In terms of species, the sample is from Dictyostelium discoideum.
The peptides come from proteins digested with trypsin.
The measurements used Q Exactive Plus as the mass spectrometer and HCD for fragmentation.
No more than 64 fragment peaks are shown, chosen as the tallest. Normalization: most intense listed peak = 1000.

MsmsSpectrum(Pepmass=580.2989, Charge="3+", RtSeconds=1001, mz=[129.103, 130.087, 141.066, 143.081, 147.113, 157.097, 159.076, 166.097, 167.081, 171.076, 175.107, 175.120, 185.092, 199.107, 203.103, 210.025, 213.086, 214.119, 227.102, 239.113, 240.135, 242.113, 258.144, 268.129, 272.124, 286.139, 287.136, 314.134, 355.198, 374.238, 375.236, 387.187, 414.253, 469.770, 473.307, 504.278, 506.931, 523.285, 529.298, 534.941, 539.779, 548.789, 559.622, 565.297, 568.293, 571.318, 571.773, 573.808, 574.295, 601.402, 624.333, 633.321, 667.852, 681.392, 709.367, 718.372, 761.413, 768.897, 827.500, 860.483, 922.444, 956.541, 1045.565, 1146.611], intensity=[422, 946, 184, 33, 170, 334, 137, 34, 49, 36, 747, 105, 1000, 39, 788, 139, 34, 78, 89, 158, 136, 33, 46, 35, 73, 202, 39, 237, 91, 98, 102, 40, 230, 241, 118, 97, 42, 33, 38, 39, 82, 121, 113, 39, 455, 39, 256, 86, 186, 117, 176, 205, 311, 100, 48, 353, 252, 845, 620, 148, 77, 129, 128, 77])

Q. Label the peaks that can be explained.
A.
| m/z | ion |
|---|---|
| 175.120 | y1 +R |
| 375.236 | y3 +TV |
| 504.278 | y4 +E |
| 633.321 | y5 +E |
| 761.413 | y6 +K |
| 860.483 | y7 +V |
| 1045.565 | y9 +GQ |
| 523.285 | y9^2 |
| 1146.611 | y10 +T |
| 573.808 | y10^2 |
| 624.333 | y11^2 +T |
| 667.852 | y12^2 +S |
| 718.372 | y13^2 +T |
| 768.897 | y14^2 +T |
| 203.103 | b2 +TT |
| 565.297 | y10-NH3^2 |
| 709.367 | y13-H2O^2 |
| 185.092 | b2-H2O |
| 286.139 | b3-H2O |
| 387.187 | b4-H2O |
| 175.107 | a2 |
| 574.295 | prec-H2O^3 |
| 141.066 | internal TG-H2O |
| 159.076 | internal TG |
| 240.135 | internal KE-H2O |
| 258.144 | internal KE |
| 287.136 | internal TGQ |

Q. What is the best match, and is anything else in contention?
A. TTTTSTTGQVKEETVR
Match probability: 0.99
Alternative assignments: none

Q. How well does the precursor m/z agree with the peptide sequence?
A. The computed m/z is 580.2988; the error is therefore +0.2 ppm.